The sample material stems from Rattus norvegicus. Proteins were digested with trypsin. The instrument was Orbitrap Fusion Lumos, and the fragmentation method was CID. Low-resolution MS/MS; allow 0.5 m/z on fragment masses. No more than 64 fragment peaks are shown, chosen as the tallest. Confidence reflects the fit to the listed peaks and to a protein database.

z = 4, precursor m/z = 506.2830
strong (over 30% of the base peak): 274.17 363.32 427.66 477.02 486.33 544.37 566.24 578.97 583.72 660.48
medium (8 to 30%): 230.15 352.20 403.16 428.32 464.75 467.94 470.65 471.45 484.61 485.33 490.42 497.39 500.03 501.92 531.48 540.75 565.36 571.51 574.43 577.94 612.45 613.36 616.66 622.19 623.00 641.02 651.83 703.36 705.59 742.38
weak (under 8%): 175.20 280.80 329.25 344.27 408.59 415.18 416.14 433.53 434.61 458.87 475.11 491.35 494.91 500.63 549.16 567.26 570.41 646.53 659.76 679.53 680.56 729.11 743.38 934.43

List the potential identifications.
#1 (tmt)-VVGQEGK(tmt)YHYEVR | 99%

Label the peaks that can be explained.
ion	m/z
b11^3	583.72
y8^3	427.66
y4	566.24
b7^2	578.97
b9^3	486.33
b8^2	660.48
y2	274.17
y8^2	641.02
y9^2	705.59
b12^3	616.66
b3	485.33
b5	742.38
b10^3	540.75
y5	703.36
b4	613.36
precursor-H2O^4	501.92
b2	428.32
y5^2	352.20
y9^3	470.65
y3	403.16
y12^3	565.36
b8-NH3^2 or b8-H2O^2	651.83
y7^2	612.45
y4 isotope	567.26
b1	329.25
b5 isotope	743.38
b9^2	729.11
y4-NH3	549.16
y1	175.20

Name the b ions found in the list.
b1, b2, b3, b4, b5, b7, b8, b9, b10, b11 and b12.

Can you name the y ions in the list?
y1, y2, y3, y4, y5, y7, y8, y9 and y12.

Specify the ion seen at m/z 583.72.
m/z 583.72 is identified as b11^3, representing the first 11 residues (VVGQEGKYHYE), charge 3+.

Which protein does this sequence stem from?
Dipeptidyl peptidase 3 (Dpp3, O55096), residues 203 to 215 (not unique: other genes encoding it, 2).